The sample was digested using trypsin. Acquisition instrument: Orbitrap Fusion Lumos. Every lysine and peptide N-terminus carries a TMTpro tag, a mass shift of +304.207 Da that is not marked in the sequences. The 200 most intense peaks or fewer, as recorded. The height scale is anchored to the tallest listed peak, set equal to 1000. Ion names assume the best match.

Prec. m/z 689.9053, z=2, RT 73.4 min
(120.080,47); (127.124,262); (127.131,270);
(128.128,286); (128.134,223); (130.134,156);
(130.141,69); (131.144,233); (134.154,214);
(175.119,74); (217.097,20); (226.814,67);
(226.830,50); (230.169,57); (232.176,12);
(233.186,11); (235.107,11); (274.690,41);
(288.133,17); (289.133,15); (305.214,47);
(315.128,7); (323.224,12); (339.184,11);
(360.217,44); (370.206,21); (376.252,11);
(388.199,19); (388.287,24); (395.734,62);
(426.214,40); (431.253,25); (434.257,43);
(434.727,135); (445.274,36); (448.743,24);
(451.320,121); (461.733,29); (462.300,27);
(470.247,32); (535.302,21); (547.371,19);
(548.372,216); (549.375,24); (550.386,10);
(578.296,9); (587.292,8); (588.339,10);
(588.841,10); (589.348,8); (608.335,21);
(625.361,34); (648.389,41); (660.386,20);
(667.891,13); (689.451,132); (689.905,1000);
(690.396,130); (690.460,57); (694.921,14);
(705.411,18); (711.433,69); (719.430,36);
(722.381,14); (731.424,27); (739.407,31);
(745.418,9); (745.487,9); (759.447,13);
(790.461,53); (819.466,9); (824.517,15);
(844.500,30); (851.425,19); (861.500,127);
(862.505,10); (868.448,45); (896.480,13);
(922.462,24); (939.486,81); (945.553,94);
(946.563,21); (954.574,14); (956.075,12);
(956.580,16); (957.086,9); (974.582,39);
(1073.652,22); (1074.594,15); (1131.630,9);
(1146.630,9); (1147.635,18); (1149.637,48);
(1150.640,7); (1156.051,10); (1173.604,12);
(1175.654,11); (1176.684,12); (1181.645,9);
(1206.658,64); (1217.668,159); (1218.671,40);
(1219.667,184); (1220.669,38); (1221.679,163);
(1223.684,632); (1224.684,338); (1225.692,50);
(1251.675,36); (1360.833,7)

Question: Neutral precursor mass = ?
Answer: By the relation M = (m/z − 1.00728) × 2, M is 1377.796 Da.

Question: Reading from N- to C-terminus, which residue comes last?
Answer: Arginine (R)

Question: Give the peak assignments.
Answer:
127.12,reporter ion
127.13,reporter ion
128.13,reporter ion
128.13,reporter ion
130.13,reporter ion
130.14,reporter ion
131.14,reporter ion
134.15,reporter ion
175.12,y1+
289.13,y2-NH3+
305.21,whole tag
388.20,y3-NH3+
434.26,b1+
535.30,b2+
648.39,b3+
660.39,y6+
689.91,precursor++
719.43,b4+
731.42,y7+
790.46,b5+
844.50,y8+
861.50,b6+
862.51,b6+ 13C
945.55,y9+
946.56,y9+ 13C
956.58,b7-H2O+
974.58,b7+
1073.65,b8+

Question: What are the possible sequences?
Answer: ETLAAAIVMR - 99%

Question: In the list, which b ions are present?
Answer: b1, b2, b3, b4, b5, b6, b7 and b8.

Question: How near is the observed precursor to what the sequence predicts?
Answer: Against the calculated m/z of 689.9060, the error is -1.0 ppm.